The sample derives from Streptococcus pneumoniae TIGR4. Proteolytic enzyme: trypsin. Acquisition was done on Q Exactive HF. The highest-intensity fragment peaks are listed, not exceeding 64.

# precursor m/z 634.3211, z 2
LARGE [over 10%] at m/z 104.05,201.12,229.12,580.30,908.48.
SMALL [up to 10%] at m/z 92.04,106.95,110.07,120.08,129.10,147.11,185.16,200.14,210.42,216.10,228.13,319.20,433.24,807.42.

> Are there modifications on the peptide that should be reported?
No modifications to list.

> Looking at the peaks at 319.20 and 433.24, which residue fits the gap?
A difference of 114.04 is observed; it matches asparagine (N), residue mass 114.04.

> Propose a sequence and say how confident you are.
DIMTNIFNTAK
Conf.: 0.99
Not ruled out: n/a

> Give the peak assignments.
a2: 201.12
b2: 229.12
M immonium: 104.05
y5: 580.30
y8: 908.48
internal-TN: 216.10
y7: 807.42
y1-H2O: 129.10
F immonium: 120.08
y4: 433.24
y1: 147.11
internal-NI: 228.13
y2-H2O: 200.14
y3: 319.20

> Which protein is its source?
Glutamate dehydrogenase (gdhA, A0A0H2UQJ7), residues 404 to 414.

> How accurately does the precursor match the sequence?
The theoretical m/z is 634.3212, which gives an error of -0.1 ppm.

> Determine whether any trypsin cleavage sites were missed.
There are none.